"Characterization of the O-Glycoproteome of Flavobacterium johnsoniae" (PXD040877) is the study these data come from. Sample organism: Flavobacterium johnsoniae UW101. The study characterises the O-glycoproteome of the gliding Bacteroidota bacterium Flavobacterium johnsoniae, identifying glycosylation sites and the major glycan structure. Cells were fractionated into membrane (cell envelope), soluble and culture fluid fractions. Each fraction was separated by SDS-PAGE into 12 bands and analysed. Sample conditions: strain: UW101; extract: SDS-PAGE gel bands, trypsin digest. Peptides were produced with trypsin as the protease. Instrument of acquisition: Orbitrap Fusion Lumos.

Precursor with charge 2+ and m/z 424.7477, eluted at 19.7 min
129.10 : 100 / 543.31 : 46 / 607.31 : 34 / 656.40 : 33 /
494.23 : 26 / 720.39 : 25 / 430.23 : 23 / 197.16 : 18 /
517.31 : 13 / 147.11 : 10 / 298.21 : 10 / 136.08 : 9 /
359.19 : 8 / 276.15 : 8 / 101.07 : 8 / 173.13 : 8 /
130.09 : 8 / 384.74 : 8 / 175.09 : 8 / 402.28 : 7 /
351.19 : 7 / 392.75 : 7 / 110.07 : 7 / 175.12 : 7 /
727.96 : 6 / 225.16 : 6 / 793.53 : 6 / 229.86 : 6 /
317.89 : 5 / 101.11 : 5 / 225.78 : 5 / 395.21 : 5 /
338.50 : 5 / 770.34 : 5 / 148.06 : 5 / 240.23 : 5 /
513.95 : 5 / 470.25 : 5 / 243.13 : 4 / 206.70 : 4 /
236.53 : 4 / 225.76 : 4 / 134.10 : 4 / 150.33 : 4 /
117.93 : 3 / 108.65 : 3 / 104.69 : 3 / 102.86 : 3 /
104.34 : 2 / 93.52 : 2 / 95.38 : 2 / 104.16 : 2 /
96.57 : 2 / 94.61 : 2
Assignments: {"101.11": "a1", "129.10": "y1-18", "130.09": "y1-17", "147.11": "y1", "225.16": "b2-17", "276.15": "y2", "298.21": "internal-LIA", "359.19": "y3-64", "392.75": "prec-64^2+", "430.23": "y4-64", "494.23": "y4", "543.31": "y5-64", "607.31": "y5", "656.40": "y6-64", "720.39": "y6"}
ID: KLIAM[Oxidation]EK
P(correct): 99%
Monoisotopic mass: 847.4837 Da
Mass error: -3.4 ppm
Cleavages seen: 5 of 6
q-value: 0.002
Measured neutral mass: 847.481 Da